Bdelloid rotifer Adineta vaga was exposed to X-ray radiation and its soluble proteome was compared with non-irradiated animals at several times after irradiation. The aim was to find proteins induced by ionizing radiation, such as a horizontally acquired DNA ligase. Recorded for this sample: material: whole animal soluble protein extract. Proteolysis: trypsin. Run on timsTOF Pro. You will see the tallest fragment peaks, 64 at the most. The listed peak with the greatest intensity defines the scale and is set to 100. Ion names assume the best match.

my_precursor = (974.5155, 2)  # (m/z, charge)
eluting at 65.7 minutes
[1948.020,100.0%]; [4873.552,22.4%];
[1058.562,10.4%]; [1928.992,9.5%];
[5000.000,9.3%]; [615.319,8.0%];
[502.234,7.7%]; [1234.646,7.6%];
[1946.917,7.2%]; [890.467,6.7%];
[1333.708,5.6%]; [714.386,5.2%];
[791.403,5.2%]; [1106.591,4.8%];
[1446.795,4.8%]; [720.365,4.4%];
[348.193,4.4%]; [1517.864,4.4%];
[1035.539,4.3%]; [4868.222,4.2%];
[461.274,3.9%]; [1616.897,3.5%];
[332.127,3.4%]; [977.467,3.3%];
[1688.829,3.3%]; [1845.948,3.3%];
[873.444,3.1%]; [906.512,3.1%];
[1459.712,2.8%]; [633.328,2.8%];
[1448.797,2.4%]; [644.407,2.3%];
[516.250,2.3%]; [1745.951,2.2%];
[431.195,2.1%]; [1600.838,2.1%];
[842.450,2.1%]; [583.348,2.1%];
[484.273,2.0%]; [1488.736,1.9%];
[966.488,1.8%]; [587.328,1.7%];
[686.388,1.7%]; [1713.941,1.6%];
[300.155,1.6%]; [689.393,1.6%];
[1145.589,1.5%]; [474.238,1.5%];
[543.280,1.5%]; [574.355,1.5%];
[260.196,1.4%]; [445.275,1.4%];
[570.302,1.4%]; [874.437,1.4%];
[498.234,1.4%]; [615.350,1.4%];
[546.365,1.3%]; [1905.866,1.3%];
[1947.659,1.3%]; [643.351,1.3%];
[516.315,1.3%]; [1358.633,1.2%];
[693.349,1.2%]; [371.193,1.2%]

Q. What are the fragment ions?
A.
mz,ion
260.196,y2 +IK
445.275,y4 +NA
516.315,y5 +A
644.407,y6 +K
906.512,y8 +FD
1035.539,y9 +E
1106.591,y10 +A
1234.646,y11 +Q
1333.708,y12 +V
1446.795,y13 +L
1616.897,y15 +VA
1745.951,y16 +E
332.127,b3 +MAE
431.195,b4 +V
502.234,b5 +A
615.319,b6 +L
714.386,b7 +V
842.450,b8 +Q
1688.829,b16
474.238,a5
686.388,a7
1948.020,prec
300.155,internal AEV
371.193,internal AEVA

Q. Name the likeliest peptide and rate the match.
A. MAEVALVQAEFDKANAIK
Posterior probability: 0.99